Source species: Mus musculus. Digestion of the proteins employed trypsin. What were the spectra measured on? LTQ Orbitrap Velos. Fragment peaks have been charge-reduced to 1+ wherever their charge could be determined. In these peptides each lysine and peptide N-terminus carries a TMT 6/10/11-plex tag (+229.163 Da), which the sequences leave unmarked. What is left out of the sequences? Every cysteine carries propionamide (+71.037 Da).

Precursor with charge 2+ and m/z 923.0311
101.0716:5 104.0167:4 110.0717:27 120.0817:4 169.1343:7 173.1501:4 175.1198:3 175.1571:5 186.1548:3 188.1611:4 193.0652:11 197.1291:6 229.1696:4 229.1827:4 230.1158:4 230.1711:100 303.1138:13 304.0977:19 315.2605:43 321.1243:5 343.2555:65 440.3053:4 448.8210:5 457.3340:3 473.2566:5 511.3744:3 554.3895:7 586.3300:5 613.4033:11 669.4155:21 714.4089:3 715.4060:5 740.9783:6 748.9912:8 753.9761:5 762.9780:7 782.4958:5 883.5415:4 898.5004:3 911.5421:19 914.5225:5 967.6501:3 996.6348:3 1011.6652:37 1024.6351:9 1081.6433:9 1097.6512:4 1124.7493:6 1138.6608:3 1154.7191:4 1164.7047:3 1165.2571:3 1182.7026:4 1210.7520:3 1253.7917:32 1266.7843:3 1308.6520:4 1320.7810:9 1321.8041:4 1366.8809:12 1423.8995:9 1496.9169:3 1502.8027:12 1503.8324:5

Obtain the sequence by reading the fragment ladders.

The precursor has m/z 923.0311 and charge 2+, which gives a neutral mass of 1844.048 Da.

y ions read from the C-terminal end; the starting point is water plus a proton (19.018):
y1 193.0652: +174.0474 = C(+71.04)
y2 321.1243: +128.0591 = Q
y ion 1502.8027: +1181.6784 = a gap (residues unknown)
Gap from the last y ion to MH+: 342.25 = L/I with the terminal +229.16

b series, N-terminal residue first, counted from a proton (1.007):
b1 343.2555: +342.2482 = L/I with the terminal +229.16
b2 440.3053: +97.0498 = P
b ion 1011.6652: +571.3599 = a gap (residues unknown)
b ion 1124.7493: +113.0841 = L/I
b ion 1253.7917: +129.0424 = E
b ion 1366.8809: +113.0892 = L/I
b ion 1423.8995: +57.0186 = G
Step from the final b ion to the whole peptide (MH+ - H2O): 403.14 = a gap (residues unknown)

b 1423.8995 plus y 321.1243 differs from the neutral mass plus two protons by 101.04 = T

What the steps support is LP[571.3599 Da]LELGTQC; they leave the rest open. Any L could be I.

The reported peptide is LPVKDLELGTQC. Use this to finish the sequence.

VK(tmt)D accounts for the 571.3599 gap (calc. 571.353).
Its calculated mass is 1844.048 Da, and the precursor gives 1844.048.

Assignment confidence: 99%
Identified fragments: immonium Q 101.0716 | internal PV-CO 169.1343 | y1 193.0652 | internal PV 197.1291 | internal TQ 230.1158 | tag ion 230.1711 | y2-H2O 303.1138 | y2-NH3 304.0977 | a1 315.2605 | y2 321.1243 | b1 343.2555 | b2 440.3053 | internal VK 457.3340 | internal PVK 554.3895 | internal PVKD 669.4155 | b10-H2O^2 753.9761 | b10^2 762.9780 | internal PVKDL 782.4958 | internal PVKDLE 911.5421 | precursor-NH3^2 914.5225 | b5 1011.6652 | b6 1124.7493 | b7 1253.7917 | b8 1366.8809 | b9 1423.8995 | y11 1502.8027